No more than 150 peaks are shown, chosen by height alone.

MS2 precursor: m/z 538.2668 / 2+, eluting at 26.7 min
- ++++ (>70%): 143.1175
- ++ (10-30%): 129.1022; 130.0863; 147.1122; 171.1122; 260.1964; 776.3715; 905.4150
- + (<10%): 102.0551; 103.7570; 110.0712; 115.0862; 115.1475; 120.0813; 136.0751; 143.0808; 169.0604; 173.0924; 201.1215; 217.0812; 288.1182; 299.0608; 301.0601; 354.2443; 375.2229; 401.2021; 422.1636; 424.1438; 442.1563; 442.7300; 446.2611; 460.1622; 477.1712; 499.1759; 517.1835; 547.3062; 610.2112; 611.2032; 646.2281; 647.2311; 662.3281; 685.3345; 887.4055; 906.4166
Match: AVEGGDTADIK (prob. 99%)
Modifications: none; From protein: Chaperone protein DnaK (dnaK, A0AA87TFF2); Position in protein: 568-578; Measured neutral mass: 1074.519 Da
Fragment matches:
102.0551,imm E
129.1022,y1-H2O
130.0863,y1-NH3
143.1175,a2
147.1122,y1
171.1122,b2
173.0924,internal-TA
217.0812,internal-DT
260.1964,y2
288.1182,internal-DTA
375.2229,y3
401.2021,internal-TADI
446.2611,y4
547.3062,y5
662.3281,y6
776.3715,y8
887.4055,y9-H2O
905.4150,y9
906.4166,y9+i

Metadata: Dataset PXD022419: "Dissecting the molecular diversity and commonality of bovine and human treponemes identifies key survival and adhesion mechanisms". The sample: material: cell pellet. Digestion of the proteins employed trypsin. Analysis was carried out on Q Exactive.